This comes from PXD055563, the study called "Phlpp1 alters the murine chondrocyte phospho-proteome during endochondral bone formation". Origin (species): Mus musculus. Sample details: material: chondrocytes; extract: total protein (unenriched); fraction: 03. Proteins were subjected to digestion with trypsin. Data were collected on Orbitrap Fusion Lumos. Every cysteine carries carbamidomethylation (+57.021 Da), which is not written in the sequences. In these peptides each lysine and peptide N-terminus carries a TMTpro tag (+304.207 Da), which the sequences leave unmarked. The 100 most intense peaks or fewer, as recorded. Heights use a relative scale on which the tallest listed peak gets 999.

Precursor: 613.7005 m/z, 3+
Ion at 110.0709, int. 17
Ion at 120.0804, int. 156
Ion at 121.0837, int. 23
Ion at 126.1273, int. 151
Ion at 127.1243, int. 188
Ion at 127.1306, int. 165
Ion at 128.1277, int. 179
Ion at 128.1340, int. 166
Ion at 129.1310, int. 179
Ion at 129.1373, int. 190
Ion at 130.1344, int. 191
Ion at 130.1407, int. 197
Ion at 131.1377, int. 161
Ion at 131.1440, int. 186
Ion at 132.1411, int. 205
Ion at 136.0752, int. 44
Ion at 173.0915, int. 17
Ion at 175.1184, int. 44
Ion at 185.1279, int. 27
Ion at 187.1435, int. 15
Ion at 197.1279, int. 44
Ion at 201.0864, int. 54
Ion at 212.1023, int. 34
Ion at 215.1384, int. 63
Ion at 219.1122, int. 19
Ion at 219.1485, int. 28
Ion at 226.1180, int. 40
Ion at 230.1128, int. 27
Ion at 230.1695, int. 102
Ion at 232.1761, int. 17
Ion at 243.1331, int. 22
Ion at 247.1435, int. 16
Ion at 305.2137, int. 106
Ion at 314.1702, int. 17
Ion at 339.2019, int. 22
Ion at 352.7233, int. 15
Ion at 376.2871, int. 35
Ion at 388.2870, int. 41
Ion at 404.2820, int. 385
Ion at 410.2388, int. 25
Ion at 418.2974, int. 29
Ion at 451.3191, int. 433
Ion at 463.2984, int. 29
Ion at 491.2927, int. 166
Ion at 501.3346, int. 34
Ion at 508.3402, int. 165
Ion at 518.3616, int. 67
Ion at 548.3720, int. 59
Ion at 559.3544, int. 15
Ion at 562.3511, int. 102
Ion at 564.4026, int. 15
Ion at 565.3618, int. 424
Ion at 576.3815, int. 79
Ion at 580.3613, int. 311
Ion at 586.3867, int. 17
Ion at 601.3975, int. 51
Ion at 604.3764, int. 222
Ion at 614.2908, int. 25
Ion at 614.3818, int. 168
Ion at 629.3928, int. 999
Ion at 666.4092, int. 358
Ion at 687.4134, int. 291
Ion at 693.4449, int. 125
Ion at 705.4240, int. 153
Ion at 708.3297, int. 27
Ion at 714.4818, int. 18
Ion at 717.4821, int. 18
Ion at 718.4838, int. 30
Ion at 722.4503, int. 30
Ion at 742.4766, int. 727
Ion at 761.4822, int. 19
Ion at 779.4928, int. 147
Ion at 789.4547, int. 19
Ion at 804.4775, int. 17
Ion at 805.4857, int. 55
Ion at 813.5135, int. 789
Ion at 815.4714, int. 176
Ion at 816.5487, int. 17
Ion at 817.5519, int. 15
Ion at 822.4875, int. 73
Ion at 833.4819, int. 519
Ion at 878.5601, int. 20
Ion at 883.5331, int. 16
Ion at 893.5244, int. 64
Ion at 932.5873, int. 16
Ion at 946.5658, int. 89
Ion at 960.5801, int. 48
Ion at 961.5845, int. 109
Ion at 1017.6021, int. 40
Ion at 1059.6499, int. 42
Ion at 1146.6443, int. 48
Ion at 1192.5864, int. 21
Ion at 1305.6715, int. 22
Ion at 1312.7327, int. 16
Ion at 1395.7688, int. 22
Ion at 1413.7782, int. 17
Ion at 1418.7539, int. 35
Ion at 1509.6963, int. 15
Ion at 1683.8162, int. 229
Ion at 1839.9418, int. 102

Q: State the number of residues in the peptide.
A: 10 residues in total.

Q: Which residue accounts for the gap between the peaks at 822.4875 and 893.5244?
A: Delta = 71.0369; match: alanine (A) (residue mass 71.0371).

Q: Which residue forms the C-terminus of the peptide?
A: That is lysine (K).

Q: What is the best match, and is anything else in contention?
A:
1. WLTQIAELEK, near certain, 99%

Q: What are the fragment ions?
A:
reporter ion	126.1273
reporter ion	127.1243
reporter ion	127.1306
reporter ion	128.1277
reporter ion	128.1340
reporter ion	129.1310
reporter ion	129.1373
reporter ion	130.1344
reporter ion	130.1407
reporter ion	131.1377
reporter ion	131.1440
reporter ion	132.1411
tag ion	305.2137
IAE internal	314.1702
y1	451.3191
a1	463.2984
b1	491.2927
y2-H2O	562.3511
a2	576.3815
y2	580.3613
b2	604.3764
b3-H2O	687.4134
y3	693.4449
b3	705.4240
y4-H2O	804.4775
a4	805.4857
b4-H2O	815.4714
y4	822.4875
b4	833.4819
y5	893.5244
b5	946.5658
b6	1017.6021
b7	1146.6443

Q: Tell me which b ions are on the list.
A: b1, b2, b3, b4, b5, b6 and b7.